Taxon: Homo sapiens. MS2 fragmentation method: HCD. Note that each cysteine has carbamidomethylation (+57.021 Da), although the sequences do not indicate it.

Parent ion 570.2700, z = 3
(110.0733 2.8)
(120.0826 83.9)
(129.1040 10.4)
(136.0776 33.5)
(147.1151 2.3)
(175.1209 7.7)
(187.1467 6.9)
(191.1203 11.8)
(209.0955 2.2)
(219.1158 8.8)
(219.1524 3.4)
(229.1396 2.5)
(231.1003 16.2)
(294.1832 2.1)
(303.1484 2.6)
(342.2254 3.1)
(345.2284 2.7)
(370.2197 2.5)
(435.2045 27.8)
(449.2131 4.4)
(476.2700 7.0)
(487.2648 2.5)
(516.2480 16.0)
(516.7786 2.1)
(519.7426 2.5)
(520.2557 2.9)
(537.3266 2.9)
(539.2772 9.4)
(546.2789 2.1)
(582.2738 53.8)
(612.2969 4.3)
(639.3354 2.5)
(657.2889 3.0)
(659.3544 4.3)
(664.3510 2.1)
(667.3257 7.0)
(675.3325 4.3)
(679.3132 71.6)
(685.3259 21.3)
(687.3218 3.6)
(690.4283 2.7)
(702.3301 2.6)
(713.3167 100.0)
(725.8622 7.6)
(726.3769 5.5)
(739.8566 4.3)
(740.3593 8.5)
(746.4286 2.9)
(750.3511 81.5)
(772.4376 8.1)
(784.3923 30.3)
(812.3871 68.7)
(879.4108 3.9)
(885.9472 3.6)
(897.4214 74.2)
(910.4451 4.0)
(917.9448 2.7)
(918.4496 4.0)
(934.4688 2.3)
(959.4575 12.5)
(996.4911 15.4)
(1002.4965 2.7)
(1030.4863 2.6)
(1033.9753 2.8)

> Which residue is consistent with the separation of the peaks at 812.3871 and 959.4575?
A gap of 147.0704 fits phenylalanine (F), residue mass 147.0684.

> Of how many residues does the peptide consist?
Residue count: 13.

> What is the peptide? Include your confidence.
#1 RYDFMVFAYREPD - 99%

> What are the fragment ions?
120.0826 [Imm-F] | 136.0776 [Imm-Y] | 191.1203 [int FA-CO] | 219.1158 [int FA] | 231.1003 [y2] | 303.1484 [b2-NH3] | 435.2045 [b3] | 449.2131 [y7²⁺] | 516.2480 [y4] | 520.2557 [int AYRE] | 582.2738 [b4] | 675.3325 [b10²⁺] | 679.3132 [y5] | 685.3259 [a5] | 713.3167 [b5] | 739.8566 [b11²⁺] | 750.3511 [y6] | 784.3923 [a6] | 812.3871 [b6] | 879.4108 [y7-H2O] | 897.4214 [y7] | 959.4575 [b7] | 996.4911 [y8] | 1002.4965 [a8] | 1030.4863 [b8]

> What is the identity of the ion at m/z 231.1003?
Ion: y2. m/z: 231.1003. Corresponds to the last 2 residues (PD), charge 1+.

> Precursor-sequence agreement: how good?
The calculated m/z equals 570.2645; accordingly, the error equals +9.7 ppm.

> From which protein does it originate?
Zona pellucida-binding protein 2 (ZPBP2, Q6X784), residues 129 to 141.

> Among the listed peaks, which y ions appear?
y2, y4, y5, y6, y7 and y8.